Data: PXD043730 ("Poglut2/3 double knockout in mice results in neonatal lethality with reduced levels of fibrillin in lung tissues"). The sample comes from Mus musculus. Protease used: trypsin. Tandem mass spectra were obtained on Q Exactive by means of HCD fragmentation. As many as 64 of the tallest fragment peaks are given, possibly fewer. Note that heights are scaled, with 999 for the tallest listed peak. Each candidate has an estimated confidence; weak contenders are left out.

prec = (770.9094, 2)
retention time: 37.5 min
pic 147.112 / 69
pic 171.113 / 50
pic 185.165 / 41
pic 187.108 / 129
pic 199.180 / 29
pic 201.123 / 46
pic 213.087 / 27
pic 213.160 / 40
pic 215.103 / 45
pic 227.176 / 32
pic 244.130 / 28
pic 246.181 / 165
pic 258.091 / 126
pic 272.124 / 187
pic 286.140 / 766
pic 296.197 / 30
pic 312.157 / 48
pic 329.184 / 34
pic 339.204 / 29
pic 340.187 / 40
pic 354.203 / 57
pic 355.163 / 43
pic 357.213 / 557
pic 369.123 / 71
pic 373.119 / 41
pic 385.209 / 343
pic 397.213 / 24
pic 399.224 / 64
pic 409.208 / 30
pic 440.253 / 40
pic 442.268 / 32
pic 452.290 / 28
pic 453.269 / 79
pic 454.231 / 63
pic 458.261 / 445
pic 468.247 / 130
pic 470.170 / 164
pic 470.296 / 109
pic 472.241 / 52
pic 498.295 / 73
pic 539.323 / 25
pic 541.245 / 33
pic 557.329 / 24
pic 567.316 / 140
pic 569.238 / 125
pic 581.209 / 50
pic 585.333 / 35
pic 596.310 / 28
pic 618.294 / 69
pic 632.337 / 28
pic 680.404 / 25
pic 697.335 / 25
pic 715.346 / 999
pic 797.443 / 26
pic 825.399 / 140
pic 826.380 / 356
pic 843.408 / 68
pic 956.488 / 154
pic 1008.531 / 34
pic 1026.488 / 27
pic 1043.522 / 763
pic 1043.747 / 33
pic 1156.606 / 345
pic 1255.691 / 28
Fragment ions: {"y1 +K": 147.112, "y2 +V": 246.181, "y4 +PD": 458.261, "y5 +C[+57.0215]": 618.294, "y6 +P": 715.346, "y7 +Q": 843.408, "y8 +I": 956.488, "y9 +S": 1043.522, "y10 +I": 1156.606, "b2 +LG": 171.113, "b3 +D": 286.140, "b4 +V": 385.209, "b5 +I": 498.295, "y4-H2O": 440.253, "y6-H2O": 697.335, "y7-H2O": 825.399, "y7-NH3": 826.380, "y9-NH3": 1026.488, "b6-H2O": 567.316, "b7-H2O": 680.404, "a4": 357.213, "a5": 470.296, "internal VI-CO": 185.165, "internal DV-CO": 187.108, "internal IS": 201.123, "internal PD": 213.087, "internal VI": 213.160, "internal DV": 215.103, "internal PC[+57.0215]": 258.091, "internal GDV": 272.124, "internal PDV": 312.157, "internal SIQ": 329.184, "internal IQP": 339.204, "internal C[+57.0215]PD": 373.119, "internal ISIQ": 442.268, "internal PC[+57.0215]PD": 470.170, "internal PC[+57.0215]PDV": 569.238}
Putative peptide: LGDVISIQPC[+57.0215]PDVK - almost certain, 99%
PTMs: carbamidomethylation on C10; Formula: C67H113N17O22S; Error: +4.9 ppm; Share of listed intensity explained: 86%; Source protein: Transitional endoplasmic reticulum ATPase (Vcp, Q01853); Position in protein: 96-109; Neutral mass: 1539.804 Da